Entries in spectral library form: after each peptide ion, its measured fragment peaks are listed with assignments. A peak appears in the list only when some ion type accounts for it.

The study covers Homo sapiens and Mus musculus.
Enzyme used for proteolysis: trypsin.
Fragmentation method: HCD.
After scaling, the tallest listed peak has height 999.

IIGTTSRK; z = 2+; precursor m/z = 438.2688
762.45;207 "y(7)",
745.42;12 "y(7)-NH3",
744.43;16 "y(7)-H2O",
649.36;999 "y(6)",
632.34;44 "y(6)-NH3",
631.35;65 "y(6)-H2O",
592.34;59 "y(5)",
491.29;48 "y(4)",
390.25;17 "y(3)",
381.73;113 "y(7)++",
372.72;34 "y(7)-H2O++",
325.19;57 "y(6)++",
316.18;22 "y(6)-H2O++",
296.67;15 "y(5)++",
284.20;12 "b(3)",
227.18;127 "b(2)",
199.18;608 "a(2)",
171.11;17 "internal-IG",
147.11;19 "y(1)",
143.12;14 "internal-IG-CO",
130.09;17 "y(1)-NH3",
129.10;41 "y(1)-H2O"
Reliability: 99%